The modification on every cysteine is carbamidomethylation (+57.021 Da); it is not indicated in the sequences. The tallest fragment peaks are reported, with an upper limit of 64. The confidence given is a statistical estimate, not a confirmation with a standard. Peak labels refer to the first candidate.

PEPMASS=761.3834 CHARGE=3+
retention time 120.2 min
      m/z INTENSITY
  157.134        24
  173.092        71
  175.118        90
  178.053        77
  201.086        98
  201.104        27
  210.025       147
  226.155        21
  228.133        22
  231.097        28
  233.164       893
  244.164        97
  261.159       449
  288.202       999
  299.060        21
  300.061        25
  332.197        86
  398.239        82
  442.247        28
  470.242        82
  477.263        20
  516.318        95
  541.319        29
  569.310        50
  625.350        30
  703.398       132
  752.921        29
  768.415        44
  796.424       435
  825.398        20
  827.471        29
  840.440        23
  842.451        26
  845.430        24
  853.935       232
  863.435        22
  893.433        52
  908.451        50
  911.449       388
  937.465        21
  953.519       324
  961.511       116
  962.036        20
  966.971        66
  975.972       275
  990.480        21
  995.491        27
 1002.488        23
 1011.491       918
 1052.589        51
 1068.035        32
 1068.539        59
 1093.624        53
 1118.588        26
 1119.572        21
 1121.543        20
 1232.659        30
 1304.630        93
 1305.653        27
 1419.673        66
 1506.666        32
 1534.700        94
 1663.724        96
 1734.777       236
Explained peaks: y1 +R (175.118); y2 +L (288.202); y4 +LD (516.318); y10++ (625.350); y12++ +GV (703.398); y14++ +GE (796.424); y15++ +D (853.935); y16++ +D (911.449); y17++ +E (975.972); y18++ +A (1011.491); y19++ +L (1068.035); b2 +FL (261.159); b3 +A (332.197); y10-NH3 (1232.659); y15-NH3++ (845.430); y17-H2O++ (966.971); y18-H2O++ (1002.488); a2 (233.164); internal-AE-CO (173.092); internal-AE (201.086); y19++ isotope (1068.539)
Assignment: FLAEDDGEGVVLSYRDLDLR [very strong]
Calculated monoisotopic mass: 2281.1226 Da | Precursor error: +2.5 ppm | Intensity explained: 69% | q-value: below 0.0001 | Source protein: PvdL (pvdL, Q9I157) | Protein's organism: Pseudomonas aeruginosa | Stretches of unproven order: G7-E8, G9-V10, V11-D16, L17-D18

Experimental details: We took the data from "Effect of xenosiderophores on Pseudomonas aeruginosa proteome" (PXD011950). Species: Pseudomonas aeruginosa PAO1. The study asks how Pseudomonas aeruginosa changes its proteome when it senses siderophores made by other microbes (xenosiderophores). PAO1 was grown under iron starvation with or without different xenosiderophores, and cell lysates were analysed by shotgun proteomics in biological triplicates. The sample: strain: PAO1; material: cell lysate; medium: iron-starvation medium. The protease here was trypsin. Spectra were acquired on Q Exactive.